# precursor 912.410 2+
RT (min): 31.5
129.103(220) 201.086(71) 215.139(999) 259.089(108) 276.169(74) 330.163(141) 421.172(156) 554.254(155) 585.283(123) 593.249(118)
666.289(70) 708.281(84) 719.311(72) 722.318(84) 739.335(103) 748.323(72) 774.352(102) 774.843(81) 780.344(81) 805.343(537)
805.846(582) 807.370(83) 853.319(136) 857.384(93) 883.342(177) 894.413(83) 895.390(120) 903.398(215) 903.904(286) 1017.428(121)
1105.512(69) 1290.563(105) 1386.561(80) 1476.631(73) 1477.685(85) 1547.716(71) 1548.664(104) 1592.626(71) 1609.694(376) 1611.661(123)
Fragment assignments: 215.139 (y2 +PV); 330.163 (y3 +D); 1548.664 (y13); 774.843 (y13^2); 276.169 (b2 +KF); 554.254 (b4 +YD); 739.335 (b6 +AN); 1017.428 (b8 +YD); 666.289 (b11^2 +GKE); 1609.694 (b13 +YD); 805.343 (b13^2); 722.318 (b6-NH3); 1476.631 (b12-H2O); 1592.626 (b13-NH3); 903.398 (prec-H2O^2); 903.904 (prec-NH3^2); 805.846 (b13^2 isotope)
Ranking:
#1 KFYDANYDGKEYDPV (99%)
Modifications: none; Formula: C84H114N18O28; Cleavages seen: 7 of 14; Observed mass: 1822.805 Da; Residues whose order the peaks leave open: K1-F2, Y3-D4, A5-N6, Y7-D8, G9-E11, P14-V15

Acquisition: Sample details: run type: standard. Fragmentation: HCD. Source: synthetic peptides.